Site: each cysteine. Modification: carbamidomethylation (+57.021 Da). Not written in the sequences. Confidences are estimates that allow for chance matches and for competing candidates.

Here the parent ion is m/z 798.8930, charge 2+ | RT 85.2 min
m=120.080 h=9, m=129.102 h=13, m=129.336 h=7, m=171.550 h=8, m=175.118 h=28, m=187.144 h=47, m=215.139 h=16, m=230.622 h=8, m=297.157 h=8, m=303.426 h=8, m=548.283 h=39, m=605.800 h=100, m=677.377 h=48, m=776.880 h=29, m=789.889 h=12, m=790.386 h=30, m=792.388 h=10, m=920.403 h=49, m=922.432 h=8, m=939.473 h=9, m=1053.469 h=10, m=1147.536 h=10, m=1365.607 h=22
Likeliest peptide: TIGDDRFDLNFQR [very high, 99%]
Modified residues: none
Elemental formula: C69H105N21O23
Precursor mass error: +1.4 ppm
Intensity explained: 83%
Bonds covered: 8 of 12
Organism: Bacillus atrophaeus
Stretches of unproven order: T1-I2, G3-D4, L9-N10, F11-Q12
Matched peaks: 120.080 = F immonium | 175.118 = y_1+ | 187.144 = a_2+ | 215.139 = b_2+ | 548.283 = y_8++ | 605.800 = y_9++ | 677.377 = y_5+ | 789.889 = precursor-H2O++ | 790.386 = precursor-NH3++ | 792.388 = y_6+ | 920.403 = b_8+ | 922.432 = y_7-NH3+ | 939.473 = y_7+ | 1147.536 = b_10+ | 1365.607 = y_11-NH3+

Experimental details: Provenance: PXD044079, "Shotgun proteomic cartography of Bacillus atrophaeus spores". The specimen is from Bacillus atrophaeus ATCC 9372. Spore proteins briefly migrated on SDS-PAGE, excised as a single band, trypsin digested, and analysed by LC-MS/MS on a Q Exactive HF. Experimental condition: strain: ATCC 9372; material: spores; extract: SDS-PAGE single band, trypsin digest. The digest was prepared with trypsin. Spectra were acquired on Q Exactive HF.